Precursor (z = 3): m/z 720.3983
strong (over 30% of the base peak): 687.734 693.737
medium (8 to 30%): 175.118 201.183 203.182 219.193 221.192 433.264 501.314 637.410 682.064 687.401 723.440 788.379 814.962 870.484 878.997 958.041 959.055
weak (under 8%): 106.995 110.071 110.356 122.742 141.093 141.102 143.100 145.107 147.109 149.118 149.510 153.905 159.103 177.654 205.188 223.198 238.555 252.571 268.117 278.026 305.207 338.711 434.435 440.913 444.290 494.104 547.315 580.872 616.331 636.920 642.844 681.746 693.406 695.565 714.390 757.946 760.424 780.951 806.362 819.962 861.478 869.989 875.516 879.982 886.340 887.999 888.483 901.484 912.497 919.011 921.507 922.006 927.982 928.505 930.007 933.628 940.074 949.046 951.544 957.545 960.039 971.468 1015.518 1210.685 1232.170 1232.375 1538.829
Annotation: y1+ 175.118 | y4+ 444.290 | y5+ 501.314 | y6+ 933.628 | y8++ 580.872 | y9++ 637.410 | y11++ 723.440 | b1+ 433.264 | b2+ 547.315 | y12-H3PO4++ 757.946 | y13-H3PO4++ 814.962 | b3-H3PO4+ 616.331 | b5-H3PO4+ 788.379 | b6-H3PO4+ 901.484 | b7-H3PO4+ 1015.518 | b9-H3PO4++ 780.951 | precursor-H3PO4+++ 687.734 | precursor-H2O+++ 714.390
Shortlist:
  (itraq8)-QNS(ph)GDINLK(itraq8)GGLVR | secure
Modified residues: an iTRAQ 8-plex tag on the N-terminus, phosphorylation on S3 and an iTRAQ 8-plex tag on K9
Intensity explained: 41%
Bonds covered: 9 of 13
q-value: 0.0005
Organism: Phaeodactylum tricornutum
Precursor neutral mass: 2158.173 Da

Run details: Sample from Phaeodactylum tricornutum. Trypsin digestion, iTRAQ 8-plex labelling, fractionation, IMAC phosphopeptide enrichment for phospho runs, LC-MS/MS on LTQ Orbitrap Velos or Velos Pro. Recorded for this sample: material: cells. The digest was prepared with trypsin. Measured on LTQ Orbitrap Velos.